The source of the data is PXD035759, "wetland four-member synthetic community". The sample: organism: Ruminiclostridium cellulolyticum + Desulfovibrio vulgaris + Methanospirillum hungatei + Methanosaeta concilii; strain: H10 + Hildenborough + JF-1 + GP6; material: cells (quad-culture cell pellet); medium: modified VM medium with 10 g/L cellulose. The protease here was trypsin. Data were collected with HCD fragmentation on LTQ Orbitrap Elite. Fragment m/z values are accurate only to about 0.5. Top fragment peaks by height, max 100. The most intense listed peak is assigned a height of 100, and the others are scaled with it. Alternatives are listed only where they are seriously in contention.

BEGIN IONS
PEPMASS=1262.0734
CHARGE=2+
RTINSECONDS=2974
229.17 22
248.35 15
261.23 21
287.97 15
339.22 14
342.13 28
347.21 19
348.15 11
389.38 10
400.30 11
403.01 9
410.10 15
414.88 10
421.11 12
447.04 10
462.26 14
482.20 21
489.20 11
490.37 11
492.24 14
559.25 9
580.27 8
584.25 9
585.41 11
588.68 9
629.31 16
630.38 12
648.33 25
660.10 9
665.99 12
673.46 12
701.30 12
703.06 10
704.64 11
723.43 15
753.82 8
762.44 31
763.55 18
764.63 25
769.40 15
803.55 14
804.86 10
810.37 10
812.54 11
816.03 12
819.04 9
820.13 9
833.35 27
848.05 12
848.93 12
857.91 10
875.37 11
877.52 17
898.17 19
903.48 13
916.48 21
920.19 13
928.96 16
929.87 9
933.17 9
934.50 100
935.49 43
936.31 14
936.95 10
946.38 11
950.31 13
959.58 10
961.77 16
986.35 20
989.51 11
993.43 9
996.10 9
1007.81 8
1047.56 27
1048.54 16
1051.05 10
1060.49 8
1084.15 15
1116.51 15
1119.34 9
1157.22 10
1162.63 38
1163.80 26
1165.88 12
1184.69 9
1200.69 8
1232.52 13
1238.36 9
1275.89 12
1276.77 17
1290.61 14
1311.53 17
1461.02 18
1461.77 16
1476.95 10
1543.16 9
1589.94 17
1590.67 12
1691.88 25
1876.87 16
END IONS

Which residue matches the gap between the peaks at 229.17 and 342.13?
The residue mass of leucine or isoleucine (L/I) is 113.08, which matches the gap of 112.96.

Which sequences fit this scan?
DLLM[Oxidation]SADATENALDIGDNGEDVTK [confident, 99%]

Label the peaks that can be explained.
229.17 b2; 248.35 y2; 342.13 b3; 347.21 y3; 462.26 y4; 489.20 b4; 629.31 b6-H2O; 648.33 y6; 762.44 y7 or b7; 833.35 b8; 877.52 y8; 916.48 b9-H2O or y9-H2O; 934.50 y9 or b9; 1047.56 y10; 1048.54 y10 M+1; 1162.63 y11; 1163.80 y11 M+1; 1589.94 y15 or b15; 1876.87 y18